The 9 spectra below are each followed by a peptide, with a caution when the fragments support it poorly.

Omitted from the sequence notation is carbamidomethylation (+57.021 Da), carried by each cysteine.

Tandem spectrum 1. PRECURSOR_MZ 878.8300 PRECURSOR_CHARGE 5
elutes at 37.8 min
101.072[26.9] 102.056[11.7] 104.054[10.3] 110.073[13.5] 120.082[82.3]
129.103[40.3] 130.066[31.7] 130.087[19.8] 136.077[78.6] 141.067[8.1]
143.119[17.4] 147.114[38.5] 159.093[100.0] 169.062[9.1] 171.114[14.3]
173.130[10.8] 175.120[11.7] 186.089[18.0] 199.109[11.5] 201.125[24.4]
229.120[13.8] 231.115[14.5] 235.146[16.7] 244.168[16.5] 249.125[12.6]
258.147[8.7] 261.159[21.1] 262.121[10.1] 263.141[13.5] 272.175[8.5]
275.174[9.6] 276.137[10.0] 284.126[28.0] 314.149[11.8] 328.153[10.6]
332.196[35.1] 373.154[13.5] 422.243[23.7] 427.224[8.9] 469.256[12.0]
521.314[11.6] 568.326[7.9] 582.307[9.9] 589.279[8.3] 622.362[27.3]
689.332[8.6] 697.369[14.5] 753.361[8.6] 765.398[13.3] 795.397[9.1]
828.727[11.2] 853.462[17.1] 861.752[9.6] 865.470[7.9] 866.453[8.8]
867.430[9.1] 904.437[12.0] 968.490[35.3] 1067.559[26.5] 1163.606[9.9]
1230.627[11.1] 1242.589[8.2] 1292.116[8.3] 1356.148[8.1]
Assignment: LMISRTPEVTCVVVDVSQEDPEVQFN(deam)WYVDGVEVHNAK [very low, 20%]; alternatively LMISRTPEVTCVVVDVSQ(deam)EDPEVQFNWYVDGVEVHNAK [very low, 15%]; alternatively LMISRTPEVTCVVVDVSQEDPEVQ(deam)FNWYVDGVEVHNAK [very low, 15%]; alternatively LMISRTPEVTCVVVDVSQEDPEVQFNWYVDGVEVHNAK with an M+1 precursor [very low, 10%]
Ion assignments (first sequence):
101.072[26.9](imm. Q) 102.056[11.7](imm. E) 104.054[10.3](imm. M) 110.073[13.5](imm. H) 120.082[82.3](imm. F)
129.103[40.3](y1-H2O+) 130.066[31.7](?) 130.087[19.8](y1-NH3+) 136.077[78.6](imm. Y) 141.067[8.1](?)
143.119[17.4](?) 147.114[38.5](y1+) 159.093[100.0](imm. W) 169.062[9.1](?) 171.114[14.3](internal TP-CO)
173.130[10.8](?) 175.120[11.7](?) 186.089[18.0](internal NA) 199.109[11.5](internal TP) 201.125[24.4](y2-NH3+)
229.120[13.8](internal EV) 231.115[14.5](?) 235.146[16.7](internal YV-CO) 244.168[16.5](?) 249.125[12.6](?)
258.147[8.7](?) 261.159[21.1](?) 262.121[10.1](?) 263.141[13.5](internal YV) 272.175[8.5](?)
275.174[9.6](?) 276.137[10.0](internal QF) 284.126[28.0](?) 314.149[11.8](?) 328.153[10.6](internal TPE)
332.196[35.1](y3+) 373.154[13.5](?) 422.243[23.7](?) 427.224[8.9](internal TPEV) 469.256[12.0](y4+)
521.314[11.6](?) 568.326[7.9](y5+) 582.307[9.9](?) 589.279[8.3](?) 622.362[27.3](?)
689.332[8.6](?) 697.369[14.5](y6+) 753.361[8.6](?) 765.398[13.3](?) 795.397[9.1](?)
828.727[11.2](?) 853.462[17.1](y8+) 861.752[9.6](?) 865.470[7.9](?) 866.453[8.8](?)
867.430[9.1](?) 904.437[12.0](?) 968.490[35.3](y9+) 1067.559[26.5](y10+) 1163.606[9.9](?)
1230.627[11.1](y11+) 1242.589[8.2](?) 1292.116[8.3](?) 1356.148[8.1](?)

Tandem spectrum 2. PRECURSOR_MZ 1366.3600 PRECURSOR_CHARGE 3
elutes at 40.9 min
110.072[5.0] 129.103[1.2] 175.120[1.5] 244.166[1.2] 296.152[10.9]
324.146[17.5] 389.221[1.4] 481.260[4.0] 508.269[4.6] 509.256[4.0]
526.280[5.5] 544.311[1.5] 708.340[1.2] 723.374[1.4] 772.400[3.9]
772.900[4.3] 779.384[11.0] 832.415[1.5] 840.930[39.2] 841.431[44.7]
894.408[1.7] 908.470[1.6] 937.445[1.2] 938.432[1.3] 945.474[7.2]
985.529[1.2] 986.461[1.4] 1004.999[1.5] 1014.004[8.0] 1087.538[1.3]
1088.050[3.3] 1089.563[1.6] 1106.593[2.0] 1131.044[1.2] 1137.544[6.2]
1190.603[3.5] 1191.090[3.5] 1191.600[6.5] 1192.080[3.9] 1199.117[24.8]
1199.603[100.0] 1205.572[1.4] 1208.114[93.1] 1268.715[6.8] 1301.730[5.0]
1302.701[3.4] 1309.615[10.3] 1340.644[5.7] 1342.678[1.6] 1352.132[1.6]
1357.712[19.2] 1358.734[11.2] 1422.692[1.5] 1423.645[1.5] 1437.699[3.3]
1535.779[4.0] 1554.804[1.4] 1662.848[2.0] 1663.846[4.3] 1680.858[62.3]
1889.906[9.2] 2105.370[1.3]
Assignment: (ac)-EPTVIDEIRNGPYRQLFHPEQLITGKEDAANNYAR [high, 90%]
Ion assignments:
110.072[5.0](imm. H) 129.103[1.2](?) 175.120[1.5](y1+) 244.166[1.2](?) 296.152[10.9](?)
324.146[17.5](?) 389.221[1.4](internal QLF) 481.260[4.0](?) 508.269[4.6](?) 509.256[4.0](?)
526.280[5.5](internal QLFH) 544.311[1.5](?) 708.340[1.2](y6+) 723.374[1.4](?) 772.400[3.9](?)
772.900[4.3](?) 779.384[11.0](y7+) 832.415[1.5](y15++) 840.930[39.2](?) 841.431[44.7](?)
894.408[1.7](y8+) 908.470[1.6](?) 937.445[1.2](?) 938.432[1.3](?) 945.474[7.2](y17++)
985.529[1.2](?) 986.461[1.4](?) 1004.999[1.5](y18-H2O++) 1014.004[8.0](y18++) 1087.538[1.3](y19++)
1088.050[3.3](?) 1089.563[1.6](?) 1106.593[2.0](?) 1131.044[1.2](?) 1137.544[6.2](?)
1190.603[3.5](?) 1191.090[3.5](?) 1191.600[6.5](b10-H2O+) 1192.080[3.9](?) 1199.117[24.8](y21-H2O++)
1199.603[100.0](y21-NH3++) 1205.572[1.4](?) 1208.114[93.1](y21++) 1268.715[6.8](?) 1301.730[5.0](?)
1302.701[3.4](?) 1309.615[10.3](y12+) 1340.644[5.7](?) 1342.678[1.6](?) 1352.132[1.6](?)
1357.712[19.2](?) 1358.734[11.2](?) 1422.692[1.5](y13+) 1423.645[1.5](?) 1437.699[3.3](?)
1535.779[4.0](y14+) 1554.804[1.4](?) 1662.848[2.0](?) 1663.846[4.3](y15+) 1680.858[62.3](?)
1889.906[9.2](y17+) 2105.370[1.3](?)

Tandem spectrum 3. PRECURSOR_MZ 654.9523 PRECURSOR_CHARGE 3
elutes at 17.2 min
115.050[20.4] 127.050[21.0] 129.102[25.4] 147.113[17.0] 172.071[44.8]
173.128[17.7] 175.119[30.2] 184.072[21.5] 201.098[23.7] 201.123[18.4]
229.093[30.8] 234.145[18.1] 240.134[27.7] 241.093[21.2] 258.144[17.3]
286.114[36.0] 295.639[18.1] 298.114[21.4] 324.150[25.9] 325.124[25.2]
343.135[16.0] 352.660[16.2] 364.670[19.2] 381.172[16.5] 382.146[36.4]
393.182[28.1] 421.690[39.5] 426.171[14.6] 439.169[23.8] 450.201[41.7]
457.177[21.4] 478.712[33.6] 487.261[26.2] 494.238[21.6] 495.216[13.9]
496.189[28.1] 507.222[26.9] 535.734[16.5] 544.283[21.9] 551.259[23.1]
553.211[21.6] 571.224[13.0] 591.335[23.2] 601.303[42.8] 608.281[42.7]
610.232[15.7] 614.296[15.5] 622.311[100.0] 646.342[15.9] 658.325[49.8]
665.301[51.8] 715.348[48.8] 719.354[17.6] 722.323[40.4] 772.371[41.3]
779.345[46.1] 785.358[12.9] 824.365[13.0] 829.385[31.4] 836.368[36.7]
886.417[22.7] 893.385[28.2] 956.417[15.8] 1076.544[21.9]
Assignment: ISGAGGGGGGGGGGGGGGGGGGGGTAM(ox)R [very high, 99%]
Ion assignments:
115.050[20.4](?) 127.050[21.0](?) 129.102[25.4](?) 147.113[17.0](?) 172.071[44.8](internal GGG)
173.128[17.7](a2+) 175.119[30.2](y1+) 184.072[21.5](?) 201.098[23.7](?) 201.123[18.4](b2+)
229.093[30.8](internal GGGG) 234.145[18.1](?) 240.134[27.7](b3-H2O+) 241.093[21.2](?) 258.144[17.3](b3+)
286.114[36.0](?) 295.639[18.1](y6-H2O++) 298.114[21.4](?) 324.150[25.9](y7-H2O++) 325.124[25.2](?)
343.135[16.0](?) 352.660[16.2](y8-H2O++) 364.670[19.2](?) 381.172[16.5](y9-H2O++) 382.146[36.4](?)
393.182[28.1](?) 421.690[39.5](?) 426.171[14.6](?) 439.169[23.8](?) 450.201[41.7](?)
457.177[21.4](?) 478.712[33.6](?) 487.261[26.2](y5-CH4SO+) 494.238[21.6](y4+) 495.216[13.9](y13-H2O++)
496.189[28.1](?) 507.222[26.9](?) 535.734[16.5](?) 544.283[21.9](y6-CH4SO+) 551.259[23.1](y5+)
553.211[21.6](?) 571.224[13.0](?) 591.335[23.2](?) 601.303[42.8](y7-CH4SO+) 608.281[42.7](y6+)
610.232[15.7](?) 614.296[15.5](?) 622.311[100.0](?) 646.342[15.9](?) 658.325[49.8](y8-CH4SO+)
665.301[51.8](y7+) 715.348[48.8](y9-CH4SO+) 719.354[17.6](?) 722.323[40.4](y8+) 772.371[41.3](y10-CH4SO+)
779.345[46.1](y9+) 785.358[12.9](b12+) 824.365[13.0](b13-H2O+) 829.385[31.4](y11-CH4SO+) 836.368[36.7](y10+)
886.417[22.7](?) 893.385[28.2](y11+) 956.417[15.8](b15+) 1076.544[21.9](?)

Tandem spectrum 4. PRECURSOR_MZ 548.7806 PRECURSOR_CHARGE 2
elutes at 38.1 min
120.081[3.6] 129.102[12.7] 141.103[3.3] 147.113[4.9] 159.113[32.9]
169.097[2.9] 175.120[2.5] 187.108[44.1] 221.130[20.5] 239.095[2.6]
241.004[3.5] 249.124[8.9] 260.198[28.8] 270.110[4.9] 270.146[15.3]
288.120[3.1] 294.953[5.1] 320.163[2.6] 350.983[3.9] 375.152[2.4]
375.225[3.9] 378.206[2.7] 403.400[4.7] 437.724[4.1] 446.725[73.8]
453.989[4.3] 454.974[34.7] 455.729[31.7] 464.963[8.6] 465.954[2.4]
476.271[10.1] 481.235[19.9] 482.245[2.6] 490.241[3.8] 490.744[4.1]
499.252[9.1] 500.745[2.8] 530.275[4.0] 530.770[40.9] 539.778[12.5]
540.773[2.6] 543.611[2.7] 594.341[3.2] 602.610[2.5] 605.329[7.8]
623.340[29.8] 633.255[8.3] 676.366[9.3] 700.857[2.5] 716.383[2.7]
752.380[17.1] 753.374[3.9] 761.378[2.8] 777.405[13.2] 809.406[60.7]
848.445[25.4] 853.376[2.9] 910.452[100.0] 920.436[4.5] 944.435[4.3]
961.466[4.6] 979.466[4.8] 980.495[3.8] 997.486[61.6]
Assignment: VSTGEFTDLK [very high, 99%]
Ion assignments:
120.081[3.6](imm. F) 129.102[12.7](y1-H2O+) 141.103[3.3](?) 147.113[4.9](y1+) 159.113[32.9](a2+)
169.097[2.9](b2-H2O+) 175.120[2.5](?) 187.108[44.1](b2+) 221.130[20.5](internal FT-CO) 239.095[2.6](?)
241.004[3.5](?) 249.124[8.9](internal FT) 260.198[28.8](y2+) 270.110[4.9](internal TGE-H2O) 270.146[15.3](b3-H2O+)
288.120[3.1](internal TGE) 294.953[5.1](?) 320.163[2.6](?) 350.983[3.9](?) 375.152[2.4](internal STGE)
375.225[3.9](y3+) 378.206[2.7](?) 403.400[4.7](?) 437.724[4.1](?) 446.725[73.8](y8-H2O++)
453.989[4.3](?) 454.974[34.7](?) 455.729[31.7](y8++) 464.963[8.6](?) 465.954[2.4](?)
476.271[10.1](y4+) 481.235[19.9](?) 482.245[2.6](?) 490.241[3.8](y9-H2O++) 490.744[4.1](y9-H2O++ iso1)
499.252[9.1](y9++) 500.745[2.8](?) 530.275[4.0](?) 530.770[40.9](?) 539.778[12.5](precursor-H2O++)
540.773[2.6](?) 543.611[2.7](?) 594.341[3.2](?) 602.610[2.5](?) 605.329[7.8](y5-H2O+)
623.340[29.8](y5+) 633.255[8.3](?) 676.366[9.3](?) 700.857[2.5](?) 716.383[2.7](?)
752.380[17.1](y6+) 753.374[3.9](?) 761.378[2.8](?) 777.405[13.2](?) 809.406[60.7](y7+)
848.445[25.4](?) 853.376[2.9](?) 910.452[100.0](y8+) 920.436[4.5](?) 944.435[4.3](?)
961.466[4.6](?) 979.466[4.8](y9-H2O+) 980.495[3.8](?) 997.486[61.6](y9+)

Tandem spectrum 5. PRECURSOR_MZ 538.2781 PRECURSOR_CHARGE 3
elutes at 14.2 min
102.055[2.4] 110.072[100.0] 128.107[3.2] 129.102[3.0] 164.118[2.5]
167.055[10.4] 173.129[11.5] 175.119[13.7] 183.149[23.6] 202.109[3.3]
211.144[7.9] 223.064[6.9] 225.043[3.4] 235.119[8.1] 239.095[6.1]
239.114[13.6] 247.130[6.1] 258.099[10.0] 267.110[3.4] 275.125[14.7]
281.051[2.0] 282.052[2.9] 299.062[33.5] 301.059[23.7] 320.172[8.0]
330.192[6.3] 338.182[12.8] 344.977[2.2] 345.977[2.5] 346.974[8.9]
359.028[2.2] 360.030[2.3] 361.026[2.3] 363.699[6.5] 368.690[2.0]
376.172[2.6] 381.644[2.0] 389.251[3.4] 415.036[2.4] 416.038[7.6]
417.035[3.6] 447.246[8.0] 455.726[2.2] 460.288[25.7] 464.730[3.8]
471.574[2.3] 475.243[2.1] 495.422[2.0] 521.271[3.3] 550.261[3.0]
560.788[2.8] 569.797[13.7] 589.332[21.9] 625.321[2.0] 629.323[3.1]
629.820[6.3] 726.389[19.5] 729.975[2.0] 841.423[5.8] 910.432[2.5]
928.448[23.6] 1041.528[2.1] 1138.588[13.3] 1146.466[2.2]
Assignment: VTHHPLSDHEATLR [low, 50%]; alternatively VTHHPISDHEATLR [low, 50%]
Leucine and isoleucine cannot be told apart here.
Ion assignments (first sequence):
102.055[2.4](imm. E) 110.072[100.0](imm. H) 128.107[3.2](?) 129.102[3.0](?) 164.118[2.5](?)
167.055[10.4](?) 173.129[11.5](a2+) 175.119[13.7](y1+) 183.149[23.6](internal PL-CO) 202.109[3.3](?)
211.144[7.9](internal PL) 223.064[6.9](?) 225.043[3.4](?) 235.119[8.1](internal HP) 239.095[6.1](?)
239.114[13.6](internal TH) 247.130[6.1](internal HH-CO) 258.099[10.0](?) 267.110[3.4](internal HE) 275.125[14.7](internal HH)
281.051[2.0](?) 282.052[2.9](?) 299.062[33.5](?) 301.059[23.7](?) 320.172[8.0](b3-H2O+)
330.192[6.3](?) 338.182[12.8](b3+) 344.977[2.2](?) 345.977[2.5](?) 346.974[8.9](?)
359.028[2.2](?) 360.030[2.3](?) 361.026[2.3](?) 363.699[6.5](y6++) 368.690[2.0](?)
376.172[2.6](internal THH) 381.644[2.0](?) 389.251[3.4](y3+) 415.036[2.4](?) 416.038[7.6](?)
417.035[3.6](?) 447.246[8.0](a4+) 455.726[2.2](y8-H2O++) 460.288[25.7](y4+) 464.730[3.8](y8++)
471.574[2.3](y12+++) 475.243[2.1](b4+) 495.422[2.0](?) 521.271[3.3](y9++) 550.261[3.0](internal PLSDH)
560.788[2.8](y10-H2O++) 569.797[13.7](y10++) 589.332[21.9](y5+) 625.321[2.0](?) 629.323[3.1](y11-H2O++)
629.820[6.3](?) 726.389[19.5](y6+) 729.975[2.0](?) 841.423[5.8](y7+) 910.432[2.5](y8-H2O+)
928.448[23.6](y8+) 1041.528[2.1](y9+) 1138.588[13.3](y10+) 1146.466[2.2](?)

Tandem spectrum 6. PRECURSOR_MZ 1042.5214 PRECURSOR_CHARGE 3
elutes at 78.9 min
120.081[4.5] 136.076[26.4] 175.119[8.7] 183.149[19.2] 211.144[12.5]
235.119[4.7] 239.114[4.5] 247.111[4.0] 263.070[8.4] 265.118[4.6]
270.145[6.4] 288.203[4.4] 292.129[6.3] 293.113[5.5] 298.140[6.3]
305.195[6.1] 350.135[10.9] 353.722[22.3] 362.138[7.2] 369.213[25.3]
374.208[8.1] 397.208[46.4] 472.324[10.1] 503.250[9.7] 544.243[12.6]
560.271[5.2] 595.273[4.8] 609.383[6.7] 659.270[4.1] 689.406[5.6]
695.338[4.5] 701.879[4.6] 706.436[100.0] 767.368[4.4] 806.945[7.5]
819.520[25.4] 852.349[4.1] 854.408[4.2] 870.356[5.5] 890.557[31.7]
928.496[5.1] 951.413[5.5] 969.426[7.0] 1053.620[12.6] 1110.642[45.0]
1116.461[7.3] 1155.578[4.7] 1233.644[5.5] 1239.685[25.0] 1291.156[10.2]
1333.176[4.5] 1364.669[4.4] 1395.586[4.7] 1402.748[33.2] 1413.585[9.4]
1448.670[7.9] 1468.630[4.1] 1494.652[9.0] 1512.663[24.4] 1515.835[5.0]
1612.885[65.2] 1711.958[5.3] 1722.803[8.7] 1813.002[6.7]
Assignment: (carb)-TGIVMDSGDGVTHTVPIYEGYALPHAILR [high, 90%]
Ion assignments:
120.081[4.5](?) 136.076[26.4](imm. Y) 175.119[8.7](y1+) 183.149[19.2](internal PI-CO) 211.144[12.5](internal PI)
235.119[4.7](internal PH) 239.114[4.5](internal TH) 247.111[4.0](?) 263.070[8.4](?) 265.118[4.6](internal YE-CO)
270.145[6.4](?) 288.203[4.4](y2+) 292.129[6.3](internal GYA) 293.113[5.5](internal YE) 298.140[6.3](?)
305.195[6.1](y5++) 350.135[10.9](internal YEG) 353.722[22.3](y6++) 362.138[7.2](?) 369.213[25.3](?)
374.208[8.1](internal PIY) 397.208[46.4](?) 472.324[10.1](y4+) 503.250[9.7](internal PIYE) 544.243[12.6](?)
560.271[5.2](internal PIYEG) 595.273[4.8](?) 609.383[6.7](y5+) 659.270[4.1](?) 689.406[5.6](y6-NH3+)
695.338[4.5](?) 701.879[4.6](y12++) 706.436[100.0](y6+) 767.368[4.4](?) 806.945[7.5](y14++)
819.520[25.4](y7+) 852.349[4.1](?) 854.408[4.2](?) 870.356[5.5](?) 890.557[31.7](y8+)
928.496[5.1](?) 951.413[5.5](?) 969.426[7.0](?) 1053.620[12.6](y9+) 1110.642[45.0](y10+)
1116.461[7.3](?) 1155.578[4.7](?) 1233.644[5.5](y23++) 1239.685[25.0](y11+) 1291.156[10.2](y24++)
1333.176[4.5](?) 1364.669[4.4](?) 1395.586[4.7](?) 1402.748[33.2](y12+) 1413.585[9.4](?)
1448.670[7.9](?) 1468.630[4.1](?) 1494.652[9.0](?) 1512.663[24.4](?) 1515.835[5.0](y13+)
1612.885[65.2](y14+) 1711.958[5.3](y15+) 1722.803[8.7](?) 1813.002[6.7](y16+)

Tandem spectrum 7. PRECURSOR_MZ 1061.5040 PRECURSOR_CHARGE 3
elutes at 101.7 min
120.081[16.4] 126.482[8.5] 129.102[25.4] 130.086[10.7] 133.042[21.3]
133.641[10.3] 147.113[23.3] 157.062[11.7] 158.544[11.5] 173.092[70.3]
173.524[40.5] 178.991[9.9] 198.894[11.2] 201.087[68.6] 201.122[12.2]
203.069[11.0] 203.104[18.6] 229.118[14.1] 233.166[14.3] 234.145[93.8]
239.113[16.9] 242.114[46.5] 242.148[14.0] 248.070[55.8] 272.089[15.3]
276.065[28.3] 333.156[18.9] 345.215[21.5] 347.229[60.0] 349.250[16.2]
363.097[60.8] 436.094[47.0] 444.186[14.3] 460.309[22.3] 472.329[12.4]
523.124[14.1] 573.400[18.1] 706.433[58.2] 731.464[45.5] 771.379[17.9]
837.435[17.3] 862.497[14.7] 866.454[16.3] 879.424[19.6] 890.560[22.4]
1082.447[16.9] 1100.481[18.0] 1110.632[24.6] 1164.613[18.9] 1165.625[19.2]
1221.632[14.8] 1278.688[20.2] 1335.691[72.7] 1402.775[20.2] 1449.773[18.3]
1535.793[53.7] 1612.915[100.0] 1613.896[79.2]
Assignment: AESCDCLQGFQLTHSLGGGTGSGMGTLLLSK [low, 45%]; alternatively AESCDCLQGFQLTHSLGGGTGSGMGTLLISK [low, 45%]
Leucine and isoleucine cannot be told apart here.
Ion assignments (first sequence):
120.081[16.4](imm. F) 126.482[8.5](?) 129.102[25.4](y1-H2O+) 130.086[10.7](y1-NH3+) 133.042[21.3](imm. C(cam))
133.641[10.3](?) 147.113[23.3](y1+) 157.062[11.7](?) 158.544[11.5](?) 173.092[70.3](a2+)
173.524[40.5](?) 178.991[9.9](?) 198.894[11.2](?) 201.087[68.6](b2+) 201.122[12.2](?)
203.069[11.0](?) 203.104[18.6](?) 229.118[14.1](?) 233.166[14.3](?) 234.145[93.8](y2+)
239.113[16.9](?) 242.114[46.5](?) 242.148[14.0](?) 248.070[55.8](?) 272.089[15.3](?)
276.065[28.3](?) 333.156[18.9](internal QGF) 345.215[21.5](?) 347.229[60.0](y3+) 349.250[16.2](?)
363.097[60.8](internal SCD) 436.094[47.0](internal CDC) 444.186[14.3](?) 460.309[22.3](y4+) 472.329[12.4](?)
523.124[14.1](internal SCDC) 573.400[18.1](y5+) 706.433[58.2](?) 731.464[45.5](y7+) 771.379[17.9](?)
837.435[17.3](?) 862.497[14.7](y8+) 866.454[16.3](?) 879.424[19.6](?) 890.560[22.4](?)
1082.447[16.9](?) 1100.481[18.0](?) 1110.632[24.6](?) 1164.613[18.9](y12+) 1165.625[19.2](y12+ iso1)
1221.632[14.8](y13+) 1278.688[20.2](y14+) 1335.691[72.7](y15+) 1402.775[20.2](?) 1449.773[18.3](?)
1535.793[53.7](y17+) 1612.915[100.0](?) 1613.896[79.2](?)

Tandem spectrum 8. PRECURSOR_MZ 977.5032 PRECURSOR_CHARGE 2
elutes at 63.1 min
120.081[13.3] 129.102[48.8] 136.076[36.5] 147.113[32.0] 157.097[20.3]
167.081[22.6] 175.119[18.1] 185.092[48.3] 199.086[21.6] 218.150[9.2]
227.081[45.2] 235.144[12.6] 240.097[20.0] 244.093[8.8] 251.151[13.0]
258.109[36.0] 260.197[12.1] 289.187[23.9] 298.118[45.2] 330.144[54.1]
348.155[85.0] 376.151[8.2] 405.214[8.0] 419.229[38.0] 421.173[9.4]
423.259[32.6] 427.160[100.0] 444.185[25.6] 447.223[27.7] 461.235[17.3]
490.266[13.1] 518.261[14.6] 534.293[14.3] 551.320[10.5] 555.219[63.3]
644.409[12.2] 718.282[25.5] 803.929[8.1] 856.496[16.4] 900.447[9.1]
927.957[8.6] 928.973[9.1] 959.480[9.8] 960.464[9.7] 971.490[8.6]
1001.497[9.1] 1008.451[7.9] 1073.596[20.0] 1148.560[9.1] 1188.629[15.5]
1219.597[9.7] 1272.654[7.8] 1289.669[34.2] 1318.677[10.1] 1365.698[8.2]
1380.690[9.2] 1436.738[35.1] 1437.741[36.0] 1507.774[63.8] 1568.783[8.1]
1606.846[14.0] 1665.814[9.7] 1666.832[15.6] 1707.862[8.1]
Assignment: PSYVAFTDTERLIGDAAK [very high, 99%]
Ion assignments:
120.081[13.3](imm. F) 129.102[48.8](y1-H2O+) 136.076[36.5](imm. Y) 147.113[32.0](y1+) 157.097[20.3](a2+)
167.081[22.6](b2-H2O+) 175.119[18.1](?) 185.092[48.3](b2+) 199.086[21.6](?) 218.150[9.2](y2+)
227.081[45.2](?) 235.144[12.6](?) 240.097[20.0](?) 244.093[8.8](internal GDA) 251.151[13.0](?)
258.109[36.0](internal DAA) 260.197[12.1](?) 289.187[23.9](y3+) 298.118[45.2](?) 330.144[54.1](b3-H2O+)
348.155[85.0](b3+) 376.151[8.2](?) 405.214[8.0](?) 419.229[38.0](a4+) 421.173[9.4](?)
423.259[32.6](?) 427.160[100.0](?) 444.185[25.6](?) 447.223[27.7](b4+) 461.235[17.3](y5+)
490.266[13.1](a5+) 518.261[14.6](b5+) 534.293[14.3](?) 551.320[10.5](?) 555.219[63.3](?)
644.409[12.2](?) 718.282[25.5](?) 803.929[8.1](y15++) 856.496[16.4](?) 900.447[9.1](?)
927.957[8.6](?) 928.973[9.1](y17++) 959.480[9.8](?) 960.464[9.7](?) 971.490[8.6](?)
1001.497[9.1](?) 1008.451[7.9](?) 1073.596[20.0](y10+) 1148.560[9.1](?) 1188.629[15.5](y11+)
1219.597[9.7](?) 1272.654[7.8](y12-NH3+) 1289.669[34.2](y12+) 1318.677[10.1](?) 1365.698[8.2](?)
1380.690[9.2](b12+) 1436.738[35.1](y13+) 1437.741[36.0](y13+ iso1) 1507.774[63.8](y14+) 1568.783[8.1](?)
1606.846[14.0](y15+) 1665.814[9.7](b15+) 1666.832[15.6](?) 1707.862[8.1](?)

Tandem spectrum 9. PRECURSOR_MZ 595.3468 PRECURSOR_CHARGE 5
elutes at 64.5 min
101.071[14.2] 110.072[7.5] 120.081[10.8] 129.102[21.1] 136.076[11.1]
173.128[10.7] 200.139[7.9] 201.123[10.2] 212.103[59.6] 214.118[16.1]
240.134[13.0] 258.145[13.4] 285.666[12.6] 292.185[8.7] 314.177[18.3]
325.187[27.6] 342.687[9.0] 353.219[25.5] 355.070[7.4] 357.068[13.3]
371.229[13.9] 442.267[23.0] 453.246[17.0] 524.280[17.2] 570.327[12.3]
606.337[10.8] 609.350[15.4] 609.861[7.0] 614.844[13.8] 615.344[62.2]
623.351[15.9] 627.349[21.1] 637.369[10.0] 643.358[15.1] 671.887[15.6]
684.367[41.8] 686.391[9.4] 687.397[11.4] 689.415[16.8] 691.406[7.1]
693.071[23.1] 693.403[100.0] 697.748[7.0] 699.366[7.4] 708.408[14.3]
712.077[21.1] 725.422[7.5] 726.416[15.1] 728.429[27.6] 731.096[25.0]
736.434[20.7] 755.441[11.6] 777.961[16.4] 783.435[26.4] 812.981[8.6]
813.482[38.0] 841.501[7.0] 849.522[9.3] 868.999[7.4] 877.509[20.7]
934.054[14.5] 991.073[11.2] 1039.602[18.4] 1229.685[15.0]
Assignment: GVTIAQGGVLPNIQAVLLPKKTESHHHK [high, 90%]
Ion assignments:
101.071[14.2](imm. Q) 110.072[7.5](imm. H) 120.081[10.8](?) 129.102[21.1](a2+) 136.076[11.1](?)
173.128[10.7](?) 200.139[7.9](?) 201.123[10.2](?) 212.103[59.6](?) 214.118[16.1](internal GGV)
240.134[13.0](b3-H2O+) 258.145[13.4](b3+) 285.666[12.6](?) 292.185[8.7](?) 314.177[18.3](?)
325.187[27.6](internal LPN) 342.687[9.0](?) 353.219[25.5](b4-H2O+) 355.070[7.4](?) 357.068[13.3](?)
371.229[13.9](b4+) 442.267[23.0](b5+) 453.246[17.0](internal PNIQ) 524.280[17.2](internal PNIQA) 570.327[12.3](b6+)
606.337[10.8](?) 609.350[15.4](?) 609.861[7.0](?) 614.844[13.8](?) 615.344[62.2](?)
623.351[15.9](internal PNIQAV) 627.349[21.1](b7+) 637.369[10.0](?) 643.358[15.1](?) 671.887[15.6](?)
684.367[41.8](b8+) 686.391[9.4](?) 687.397[11.4](?) 689.415[16.8](?) 691.406[7.1](?)
693.071[23.1](y18+++) 693.403[100.0](?) 697.748[7.0](?) 699.366[7.4](?) 708.408[14.3](?)
712.077[21.1](?) 725.422[7.5](?) 726.416[15.1](?) 728.429[27.6](?) 731.096[25.0](?)
736.434[20.7](?) 755.441[11.6](a9+) 777.961[16.4](?) 783.435[26.4](b9+) 812.981[8.6](?)
813.482[38.0](?) 841.501[7.0](?) 849.522[9.3](?) 868.999[7.4](?) 877.509[20.7](?)
934.054[14.5](?) 991.073[11.2](?) 1039.602[18.4](?) 1229.685[15.0](?)

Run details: Sample species: Homo sapiens. Ion dissociation was performed by HCD.